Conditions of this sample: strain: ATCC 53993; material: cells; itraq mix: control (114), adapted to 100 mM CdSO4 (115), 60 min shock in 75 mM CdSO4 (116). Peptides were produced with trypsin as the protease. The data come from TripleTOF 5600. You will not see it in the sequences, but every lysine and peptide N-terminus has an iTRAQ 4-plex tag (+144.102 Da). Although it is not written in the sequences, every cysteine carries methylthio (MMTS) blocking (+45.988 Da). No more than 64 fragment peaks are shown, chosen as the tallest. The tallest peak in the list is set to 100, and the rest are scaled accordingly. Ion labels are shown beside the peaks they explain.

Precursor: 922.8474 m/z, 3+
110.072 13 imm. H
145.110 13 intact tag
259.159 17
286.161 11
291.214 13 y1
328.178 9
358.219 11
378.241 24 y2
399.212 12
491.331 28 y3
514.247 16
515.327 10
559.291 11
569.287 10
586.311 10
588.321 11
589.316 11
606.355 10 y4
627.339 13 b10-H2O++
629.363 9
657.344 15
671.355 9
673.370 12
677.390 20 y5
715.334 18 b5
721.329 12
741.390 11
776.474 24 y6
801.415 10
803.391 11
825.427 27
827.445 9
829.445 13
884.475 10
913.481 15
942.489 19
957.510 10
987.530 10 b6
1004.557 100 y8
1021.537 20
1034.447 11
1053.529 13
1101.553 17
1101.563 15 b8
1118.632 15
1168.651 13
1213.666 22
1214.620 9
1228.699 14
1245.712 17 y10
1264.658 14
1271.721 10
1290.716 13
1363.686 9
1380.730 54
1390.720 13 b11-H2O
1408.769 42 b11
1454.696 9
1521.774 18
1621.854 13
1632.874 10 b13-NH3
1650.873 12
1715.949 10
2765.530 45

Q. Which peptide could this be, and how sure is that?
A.
1. NTPEEKGGIGHIQLPMVADLSK - 0.99

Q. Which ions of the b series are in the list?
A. b5, b6, b8 and b11.

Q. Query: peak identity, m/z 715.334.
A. You are looking at b5 at m/z 715.334, which corresponds to the first 5 residues (NTPEE), charge 1+.